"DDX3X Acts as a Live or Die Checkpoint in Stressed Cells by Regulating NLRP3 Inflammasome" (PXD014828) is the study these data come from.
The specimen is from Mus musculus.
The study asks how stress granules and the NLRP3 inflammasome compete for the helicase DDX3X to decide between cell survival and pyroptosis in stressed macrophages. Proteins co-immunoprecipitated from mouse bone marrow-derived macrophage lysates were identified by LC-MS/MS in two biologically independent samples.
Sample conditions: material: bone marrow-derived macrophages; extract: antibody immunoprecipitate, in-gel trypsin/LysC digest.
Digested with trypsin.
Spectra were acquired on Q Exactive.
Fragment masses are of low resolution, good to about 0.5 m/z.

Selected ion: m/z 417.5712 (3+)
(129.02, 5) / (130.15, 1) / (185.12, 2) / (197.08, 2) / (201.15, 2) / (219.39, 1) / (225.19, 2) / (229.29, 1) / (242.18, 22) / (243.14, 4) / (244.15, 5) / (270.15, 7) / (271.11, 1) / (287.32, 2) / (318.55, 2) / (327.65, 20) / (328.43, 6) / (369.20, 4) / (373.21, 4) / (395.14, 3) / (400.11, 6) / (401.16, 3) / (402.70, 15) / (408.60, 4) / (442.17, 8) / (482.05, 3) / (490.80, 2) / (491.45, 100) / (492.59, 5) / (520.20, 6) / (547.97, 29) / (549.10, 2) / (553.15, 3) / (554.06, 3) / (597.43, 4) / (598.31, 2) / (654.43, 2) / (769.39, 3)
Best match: [+57.0215]-VLVLDTDYKK
ID confidence: strong, 85%
PTMs: carbamidomethylation on the N-terminus
Calculated mass: 1249.6918 Da
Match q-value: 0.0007
Order taken from the database: T6-K10
Peak assignments:
  242.18 a2
  270.15 b2
  327.65 y5 2+
  369.20 b3
  491.45 y8 2+
  547.97 y9 2+
  597.43 b5
  598.31 b5 iso1
  769.39 y6